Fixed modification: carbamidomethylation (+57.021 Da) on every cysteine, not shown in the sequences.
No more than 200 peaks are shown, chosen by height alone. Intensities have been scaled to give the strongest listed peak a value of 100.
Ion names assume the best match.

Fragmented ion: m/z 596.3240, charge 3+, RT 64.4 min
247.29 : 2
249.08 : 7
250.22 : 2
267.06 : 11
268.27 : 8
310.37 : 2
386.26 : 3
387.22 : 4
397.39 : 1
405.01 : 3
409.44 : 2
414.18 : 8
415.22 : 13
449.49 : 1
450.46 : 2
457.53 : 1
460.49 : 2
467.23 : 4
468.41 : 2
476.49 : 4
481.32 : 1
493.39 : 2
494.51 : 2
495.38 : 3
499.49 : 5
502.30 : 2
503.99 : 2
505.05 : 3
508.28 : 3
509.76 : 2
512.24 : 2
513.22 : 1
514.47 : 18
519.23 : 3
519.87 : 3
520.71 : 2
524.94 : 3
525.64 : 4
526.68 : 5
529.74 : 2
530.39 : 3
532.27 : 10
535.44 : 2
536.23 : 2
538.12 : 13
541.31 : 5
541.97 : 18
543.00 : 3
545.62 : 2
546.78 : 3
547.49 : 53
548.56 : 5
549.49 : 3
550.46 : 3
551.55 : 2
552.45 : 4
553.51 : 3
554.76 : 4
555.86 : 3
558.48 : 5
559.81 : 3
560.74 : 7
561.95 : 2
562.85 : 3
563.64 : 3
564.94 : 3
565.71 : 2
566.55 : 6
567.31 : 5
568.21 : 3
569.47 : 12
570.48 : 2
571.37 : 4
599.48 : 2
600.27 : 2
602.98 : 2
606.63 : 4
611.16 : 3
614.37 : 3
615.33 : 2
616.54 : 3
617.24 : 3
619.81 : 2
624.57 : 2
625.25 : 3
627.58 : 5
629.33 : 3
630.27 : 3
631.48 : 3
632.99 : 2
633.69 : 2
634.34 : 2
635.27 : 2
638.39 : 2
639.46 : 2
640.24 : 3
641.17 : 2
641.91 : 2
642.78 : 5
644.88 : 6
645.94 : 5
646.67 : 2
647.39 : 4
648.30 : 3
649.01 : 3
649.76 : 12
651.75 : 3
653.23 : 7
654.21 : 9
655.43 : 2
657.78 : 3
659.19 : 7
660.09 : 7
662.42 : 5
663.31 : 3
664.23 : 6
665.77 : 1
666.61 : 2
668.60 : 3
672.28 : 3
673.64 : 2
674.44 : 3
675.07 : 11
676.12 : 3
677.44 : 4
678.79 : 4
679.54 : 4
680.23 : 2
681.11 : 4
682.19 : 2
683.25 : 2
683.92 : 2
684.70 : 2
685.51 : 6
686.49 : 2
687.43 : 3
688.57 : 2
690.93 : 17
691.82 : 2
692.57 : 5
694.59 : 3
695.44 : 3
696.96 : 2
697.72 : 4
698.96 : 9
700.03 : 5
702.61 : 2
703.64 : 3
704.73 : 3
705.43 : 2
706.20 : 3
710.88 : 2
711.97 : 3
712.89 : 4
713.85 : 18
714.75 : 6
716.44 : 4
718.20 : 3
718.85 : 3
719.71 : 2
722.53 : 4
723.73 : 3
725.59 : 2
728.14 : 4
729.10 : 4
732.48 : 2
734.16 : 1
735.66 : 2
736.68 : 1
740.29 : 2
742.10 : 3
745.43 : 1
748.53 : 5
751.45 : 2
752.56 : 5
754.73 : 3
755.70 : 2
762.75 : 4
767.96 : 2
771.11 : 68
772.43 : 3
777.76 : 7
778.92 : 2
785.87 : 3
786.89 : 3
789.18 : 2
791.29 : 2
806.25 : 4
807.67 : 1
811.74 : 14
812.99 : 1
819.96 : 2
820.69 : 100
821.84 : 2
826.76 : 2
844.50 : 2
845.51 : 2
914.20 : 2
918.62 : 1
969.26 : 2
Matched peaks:
| m/z | ion |
|---|---|
| 569.47 | b5 |
| 541.97 | b10^2 |
| 649.76 | b12^2 |
| 771.11 | b14^2 |
| 514.47 | b14^3 |
| 820.69 | b15^2 |
| 547.49 | b15^3 |
| 811.74 | b15-H2O^2 |
| 713.85 | b13^2 or y13-H2O^2 |
| 570.48 | b5+i |
Top hit: DVKIIKSGQLSQENVE - confident
Formula: C76H131N21O28
Monoisotopic mass: 1785.9472 Da
Precursor mass error: +1.6 ppm
Explained intensity: 33%
Backbone bonds with an ion: 5 of 15
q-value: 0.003
Source protein: Peptidyl-prolyl cis-trans isomerase B (cyp4, O94273)
Residues: 179-194

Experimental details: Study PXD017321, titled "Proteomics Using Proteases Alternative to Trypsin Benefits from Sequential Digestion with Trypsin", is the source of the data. Organism: Schizosaccharomyces pombe OY26. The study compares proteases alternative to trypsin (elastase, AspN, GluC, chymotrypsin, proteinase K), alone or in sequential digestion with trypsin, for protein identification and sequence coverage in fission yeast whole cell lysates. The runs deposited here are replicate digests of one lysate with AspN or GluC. Recorded for this sample: strain: oy26; material: whole cell lysate; extract: in-gel digest with AspN. Digestion of the proteins employed Asp-N. Fragmentation: CID; instrument: LTQ Orbitrap Elite. Fragment m/z values are accurate only to about 0.5.